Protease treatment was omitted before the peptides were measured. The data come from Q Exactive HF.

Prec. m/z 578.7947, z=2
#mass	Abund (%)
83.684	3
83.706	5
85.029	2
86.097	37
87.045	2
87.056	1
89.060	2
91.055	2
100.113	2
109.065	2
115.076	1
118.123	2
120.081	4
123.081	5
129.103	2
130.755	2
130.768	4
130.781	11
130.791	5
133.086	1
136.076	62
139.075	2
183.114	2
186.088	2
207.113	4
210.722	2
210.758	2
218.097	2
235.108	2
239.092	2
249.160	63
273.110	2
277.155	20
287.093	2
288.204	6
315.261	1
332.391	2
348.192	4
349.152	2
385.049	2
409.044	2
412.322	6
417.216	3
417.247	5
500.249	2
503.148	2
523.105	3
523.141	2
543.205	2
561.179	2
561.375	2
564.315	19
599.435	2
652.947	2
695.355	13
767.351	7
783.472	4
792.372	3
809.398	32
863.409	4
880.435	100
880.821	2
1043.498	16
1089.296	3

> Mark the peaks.
y7 = 880.435 | a2 = 249.160 | imm. Y = 136.076 | imm. L/I = 86.097 | y6 = 809.398 | b2 = 277.155 | y4 = 564.315 | y8 = 1043.498 | y5 = 695.355 | y2 = 288.204 | y3 = 417.247 | imm. F = 120.081 | y7-NH3 = 863.409 | internal YA-CO = 207.113 | b3 = 348.192 | y6-NH3 = 792.372 | internal YA = 235.108 | internal AN = 186.088 | internal YAN = 349.152 | imm. N = 87.056

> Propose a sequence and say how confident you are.
- LYANMFERL, high

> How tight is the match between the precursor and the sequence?
The error is +0.2 ppm relative to the theoretical m/z of 578.7946.

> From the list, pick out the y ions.
y2, y3, y4, y5, y6, y7 and y8.

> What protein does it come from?
Peptidyl-prolyl cis-trans isomerase FKBP4 (FKBP4, Q02790), residues 410 to 418.